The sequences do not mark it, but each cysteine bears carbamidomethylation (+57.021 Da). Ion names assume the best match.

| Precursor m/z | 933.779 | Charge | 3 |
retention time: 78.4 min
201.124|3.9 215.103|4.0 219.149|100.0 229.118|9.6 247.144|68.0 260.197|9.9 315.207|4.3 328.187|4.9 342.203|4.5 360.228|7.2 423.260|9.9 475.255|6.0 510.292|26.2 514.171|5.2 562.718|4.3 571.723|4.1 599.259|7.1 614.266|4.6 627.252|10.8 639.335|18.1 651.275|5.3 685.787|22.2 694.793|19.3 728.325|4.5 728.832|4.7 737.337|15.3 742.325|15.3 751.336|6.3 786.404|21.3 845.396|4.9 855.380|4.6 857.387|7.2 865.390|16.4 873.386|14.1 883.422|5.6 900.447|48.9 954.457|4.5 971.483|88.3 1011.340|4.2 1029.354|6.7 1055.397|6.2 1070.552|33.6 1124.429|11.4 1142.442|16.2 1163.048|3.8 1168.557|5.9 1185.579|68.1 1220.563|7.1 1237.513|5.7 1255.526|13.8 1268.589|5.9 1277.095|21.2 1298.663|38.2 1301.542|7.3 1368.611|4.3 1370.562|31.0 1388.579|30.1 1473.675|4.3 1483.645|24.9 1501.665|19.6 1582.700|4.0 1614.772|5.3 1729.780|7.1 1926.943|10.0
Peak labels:
y2 +LK 260.197
y3 +Y 423.260
y4 +S 510.292
y5 +E 639.335
y6 +F 786.404
y7 +N 900.447
y8 +A 971.483
y9 +V 1070.552
y10 +D 1185.579
y11 +L 1298.663
y17 1926.943
y20^2 +CTH 1163.048
y21^2 +D 1220.563
y22^2 +I 1277.095
b2 +FV 247.144
b3 +I 360.228
b4 +D 475.255
b7 +CTH 873.386
b11 1301.542
b11^2 651.275
b12 +S 1388.579
b12^2 694.793
b13 +I 1501.665
b13^2 751.336
b15 +LD 1729.780
b15^2 865.390
y7-17 883.422
y8-17 954.457
y10-17 1168.557
y22-17^2 1268.589
b7-18 855.380
b12-18 1370.562
b12-18^2 685.787
b13-18 1483.645
b13-18^2 742.325
a2 219.149
a7 845.396
a13 1473.675
int(SI) 201.124
int(DV) 215.103
int(ID) 229.118
int(VID) 328.187
int(ILD) 342.203
int(DCTH) 514.171
Peptide matches: {"FVIDCTHPSEDSILDVANFESYLK": "99%"}
PTMs: only the fixed ones
Explained intensity: 86%
Bond coverage: 16 of 23
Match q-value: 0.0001
Protein's organism: Psylliodes chrysocephalus
Observed mass: 2798.315 Da
Order not fixed by the main ion series: F1-V2, C5-H7, P8-D11, L23-K24

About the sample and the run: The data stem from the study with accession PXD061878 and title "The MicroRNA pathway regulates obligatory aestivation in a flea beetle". Organism(s): Psylliodes chrysocephalus. Sample conditions: material: whole body, adult females (pool of 4). Protein digestion was performed with trypsin. Mass spectrometer Q Exactive, fragmentation HCD.